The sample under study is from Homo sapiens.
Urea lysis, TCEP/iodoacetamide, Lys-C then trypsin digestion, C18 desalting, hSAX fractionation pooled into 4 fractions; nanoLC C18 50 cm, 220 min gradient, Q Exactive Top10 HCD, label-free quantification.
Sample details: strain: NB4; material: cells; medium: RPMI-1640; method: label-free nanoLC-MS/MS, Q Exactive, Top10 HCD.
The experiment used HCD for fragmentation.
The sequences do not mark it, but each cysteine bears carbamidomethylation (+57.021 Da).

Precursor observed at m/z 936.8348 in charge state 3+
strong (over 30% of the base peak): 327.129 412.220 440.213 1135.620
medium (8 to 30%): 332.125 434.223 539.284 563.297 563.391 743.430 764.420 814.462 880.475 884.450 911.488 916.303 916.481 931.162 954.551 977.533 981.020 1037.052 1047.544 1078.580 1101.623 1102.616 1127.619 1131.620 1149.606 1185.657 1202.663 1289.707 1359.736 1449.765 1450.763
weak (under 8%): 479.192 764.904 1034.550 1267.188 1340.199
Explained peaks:
- y4, 434.223
- y7, 743.430
- y8, 814.462
- y9, 977.533
- y10, 1078.580
- y11, 1149.606
- y13, 1359.736
- y20^2, 1135.620
- b3, 327.129
- b4, 440.213
- b5, 539.284
- b12, 1449.765
- b16^2, 916.481
- b20^2, 1131.620
- b23^2, 1267.188
- y23-H2O^2, 1289.707
- b9-H2O, 1034.550
- b13-H2O^2, 764.904
- a4, 412.220
- p-NH3^3, 931.162
- internal PYPRIH, 764.420
- b12 iso1, 1450.763
Assignment: (-17.03)-QTNLVPYPRIHFPLATYAPVISAEK
Probability: 0.90
PTMs: cyclisation to pyroglutamate on the N-terminus
Elemental formula: C133H202N32O35
Precursor mass error: -6.6 ppm
Share of listed intensity explained: 66%
Bonds covered: 12 of 24
Observed mass: 2807.483 Da
Stretches of unproven order: Q1-N3, P6-F12, P13-L14, P19-V20, S22-A23, E24-K25